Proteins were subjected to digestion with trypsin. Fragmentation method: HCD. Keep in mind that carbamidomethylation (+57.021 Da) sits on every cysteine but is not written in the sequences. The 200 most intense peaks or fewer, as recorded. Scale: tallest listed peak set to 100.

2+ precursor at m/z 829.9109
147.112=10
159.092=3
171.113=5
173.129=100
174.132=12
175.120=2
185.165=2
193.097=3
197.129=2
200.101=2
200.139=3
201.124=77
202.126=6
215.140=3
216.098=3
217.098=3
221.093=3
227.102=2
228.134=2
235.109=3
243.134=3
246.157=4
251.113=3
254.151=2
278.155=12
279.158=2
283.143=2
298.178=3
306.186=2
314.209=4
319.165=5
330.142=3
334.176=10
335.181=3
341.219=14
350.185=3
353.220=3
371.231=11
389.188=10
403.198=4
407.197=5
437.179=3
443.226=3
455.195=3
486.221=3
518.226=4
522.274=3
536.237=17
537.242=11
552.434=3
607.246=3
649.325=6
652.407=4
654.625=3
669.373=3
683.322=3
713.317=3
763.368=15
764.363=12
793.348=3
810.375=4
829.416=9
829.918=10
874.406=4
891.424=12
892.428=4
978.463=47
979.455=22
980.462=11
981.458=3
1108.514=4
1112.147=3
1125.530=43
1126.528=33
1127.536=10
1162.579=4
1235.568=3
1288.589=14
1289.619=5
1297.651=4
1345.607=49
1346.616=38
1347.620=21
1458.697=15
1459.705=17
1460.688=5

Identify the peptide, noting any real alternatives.
#1 TVIGYFSQNIEEMK [confident, 99%]

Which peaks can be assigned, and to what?
173.129 (a2+), 201.124 (b2+), 1345.607 (y11+), 978.463 (y8+), 1125.530 (y9+), 1346.616 (y11+ isotope), 1126.528 (y9+ isotope), 1347.620 (y11+ 2nd isotope), 536.237 (y4+), 1459.705 (y12+ isotope), 763.368 (y6+), 1458.697 (y12+), 1288.589 (y10+), 174.132 (a2+ isotope), 891.424 (y7+), 278.155 (y2+), 537.242 (y4+ isotope), 371.231 (b4+), 389.188 (y3-H2O+), 147.112 (y1+), 1127.536 (y9+ 2nd isotope), 334.176 (internal-IGY), 202.126 (b2+ isotope), 649.325 (y5+), 407.197 (y3+), 171.113 (internal-IG), 1108.514 (y9-NH3+), 892.428 (y7+ isotope), 874.406 (y7-NH3+), 518.226 (y4-H2O+), 314.209 (b3+), 235.109 (internal-FS), 217.098 (internal-FS-H2O), 216.098 (internal-SQ), 353.220 (b4-H2O+), 193.097 (internal-GY-CO), 243.134 (internal-IE), 486.221 (internal-NIEE), 330.142 (internal-SQN), 443.226 (internal-SQNI), 215.140 (internal-IE-CO), 335.181 (internal-IGY isotope), 455.195 (internal-GYFS), 200.139 (internal-NI-CO), 221.093 (internal-GY), 228.134 (internal-NI), 279.158 (y2+ isotope)